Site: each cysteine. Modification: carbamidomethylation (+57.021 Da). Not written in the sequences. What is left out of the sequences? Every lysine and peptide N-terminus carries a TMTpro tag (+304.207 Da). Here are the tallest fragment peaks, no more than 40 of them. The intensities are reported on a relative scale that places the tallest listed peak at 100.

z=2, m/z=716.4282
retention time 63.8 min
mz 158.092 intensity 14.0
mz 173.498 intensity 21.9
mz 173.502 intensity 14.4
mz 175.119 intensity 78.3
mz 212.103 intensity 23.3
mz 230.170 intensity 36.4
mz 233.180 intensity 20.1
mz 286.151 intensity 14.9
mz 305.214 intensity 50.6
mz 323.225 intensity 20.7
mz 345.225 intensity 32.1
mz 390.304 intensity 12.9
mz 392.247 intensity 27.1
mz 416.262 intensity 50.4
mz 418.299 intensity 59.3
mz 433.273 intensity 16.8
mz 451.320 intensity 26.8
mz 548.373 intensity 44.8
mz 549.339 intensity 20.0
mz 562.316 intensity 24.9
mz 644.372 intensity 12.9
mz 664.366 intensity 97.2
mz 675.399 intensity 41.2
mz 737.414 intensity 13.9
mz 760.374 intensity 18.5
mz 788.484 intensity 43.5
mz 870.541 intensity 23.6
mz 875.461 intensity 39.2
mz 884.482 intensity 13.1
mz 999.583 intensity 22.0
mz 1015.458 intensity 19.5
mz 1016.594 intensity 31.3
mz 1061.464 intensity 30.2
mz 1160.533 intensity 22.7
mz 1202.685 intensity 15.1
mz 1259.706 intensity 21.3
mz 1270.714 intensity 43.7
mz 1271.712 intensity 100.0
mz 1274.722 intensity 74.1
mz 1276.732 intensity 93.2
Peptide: QELLVEIQR
Conf.: 0.99
Lower-ranked matches: -
Formula: C57[13C]7H111N15[15N]2O19
Error: +0.1 ppm
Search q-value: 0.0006
Matched peaks: 175.119 (y1), 416.262 (y3), 644.372 (y5), 870.541 (y7), 999.583 (y8), 433.273 (b1), 562.316 (b2), 675.399 (b3), 788.484 (b4), 1016.594 (b6), 158.092 (y1-17), 286.151 (y2-17), 305.214 (tag ion)

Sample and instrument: The sample is from Rattus norvegicus. Digestion protease: trypsin. The measurements used Orbitrap Fusion as the mass spectrometer and HCD for fragmentation.